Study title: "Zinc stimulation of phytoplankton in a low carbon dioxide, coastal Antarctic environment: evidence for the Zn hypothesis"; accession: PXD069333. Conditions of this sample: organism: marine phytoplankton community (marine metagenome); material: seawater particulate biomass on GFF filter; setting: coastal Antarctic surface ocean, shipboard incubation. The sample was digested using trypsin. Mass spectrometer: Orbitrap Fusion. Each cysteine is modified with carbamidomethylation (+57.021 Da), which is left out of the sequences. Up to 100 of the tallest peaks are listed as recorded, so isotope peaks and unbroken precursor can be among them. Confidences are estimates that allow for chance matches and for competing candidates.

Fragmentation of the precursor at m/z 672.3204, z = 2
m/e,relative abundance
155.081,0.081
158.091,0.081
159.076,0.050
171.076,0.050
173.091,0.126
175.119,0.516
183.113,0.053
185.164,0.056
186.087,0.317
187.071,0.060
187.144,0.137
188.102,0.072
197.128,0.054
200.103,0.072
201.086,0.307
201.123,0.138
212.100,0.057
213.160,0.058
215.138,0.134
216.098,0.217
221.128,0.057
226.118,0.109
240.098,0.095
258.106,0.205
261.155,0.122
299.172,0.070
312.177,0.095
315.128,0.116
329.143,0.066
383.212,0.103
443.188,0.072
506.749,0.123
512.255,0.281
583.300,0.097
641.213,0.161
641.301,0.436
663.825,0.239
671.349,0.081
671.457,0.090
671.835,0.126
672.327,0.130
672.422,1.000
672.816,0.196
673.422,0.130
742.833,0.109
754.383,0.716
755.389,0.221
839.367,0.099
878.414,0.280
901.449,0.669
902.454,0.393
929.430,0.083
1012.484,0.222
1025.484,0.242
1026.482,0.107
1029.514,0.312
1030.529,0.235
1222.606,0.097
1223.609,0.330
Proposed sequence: GGAEQFLEEAHR
Confidence in the match: very high, 99%
Modifications: none
Molecular formula: C57H86N18O20
Cleavages seen: 9 of 11
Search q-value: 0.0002
Observed mass: 1342.626 Da
Peak labels: 158.091 a3 | 173.091 int. AE-CO | 175.119 y1 | 186.087 b3 | 201.086 int. AE | 240.098 int. EQ-H2O | 258.106 int. EQ | 312.177 y2 | 315.128 b4 | 329.143 int. AEQ | 383.212 y3 | 443.188 b5 | 506.749 y8-NH3++ | 512.255 y4 | 641.301 y5 | 754.383 y6 | 755.389 y6 13C | 901.449 y7 | 902.454 y7 13C | 1012.484 y8-NH3 | 1029.514 y8